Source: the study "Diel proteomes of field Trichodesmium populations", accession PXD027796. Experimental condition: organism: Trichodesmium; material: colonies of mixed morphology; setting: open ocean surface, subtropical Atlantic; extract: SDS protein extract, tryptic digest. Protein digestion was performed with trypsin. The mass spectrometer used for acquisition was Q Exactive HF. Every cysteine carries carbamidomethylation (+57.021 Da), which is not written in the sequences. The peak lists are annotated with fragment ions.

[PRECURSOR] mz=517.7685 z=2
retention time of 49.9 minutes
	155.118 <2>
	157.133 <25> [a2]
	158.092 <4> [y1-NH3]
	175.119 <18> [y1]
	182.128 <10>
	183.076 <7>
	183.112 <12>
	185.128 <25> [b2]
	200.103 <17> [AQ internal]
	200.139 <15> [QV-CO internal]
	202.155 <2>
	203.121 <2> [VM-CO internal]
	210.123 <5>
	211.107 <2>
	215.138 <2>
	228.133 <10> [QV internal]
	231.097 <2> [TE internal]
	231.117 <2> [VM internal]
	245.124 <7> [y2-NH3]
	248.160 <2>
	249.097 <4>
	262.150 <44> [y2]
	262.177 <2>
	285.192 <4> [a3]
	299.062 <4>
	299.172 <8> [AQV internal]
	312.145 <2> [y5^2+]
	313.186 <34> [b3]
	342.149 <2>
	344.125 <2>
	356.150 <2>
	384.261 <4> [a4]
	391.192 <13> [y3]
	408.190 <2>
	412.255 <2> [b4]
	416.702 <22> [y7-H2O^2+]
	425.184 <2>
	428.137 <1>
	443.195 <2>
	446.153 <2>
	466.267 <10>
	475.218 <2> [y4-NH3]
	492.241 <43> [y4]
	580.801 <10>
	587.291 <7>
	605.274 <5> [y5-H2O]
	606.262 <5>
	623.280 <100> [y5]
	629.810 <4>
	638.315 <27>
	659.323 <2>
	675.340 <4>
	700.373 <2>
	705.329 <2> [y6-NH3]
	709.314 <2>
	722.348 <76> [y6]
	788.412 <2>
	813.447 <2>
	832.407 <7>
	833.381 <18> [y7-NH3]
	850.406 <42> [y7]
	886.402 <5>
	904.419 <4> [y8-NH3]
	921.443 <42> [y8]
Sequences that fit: {"IAQVMTESR": "high, 99%"}
Modified residues: none; Formula: C42H75N13O15S; Matched intensity: 79%; Bond coverage: 8 of 8; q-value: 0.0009; Neutral mass: 1033.522 Da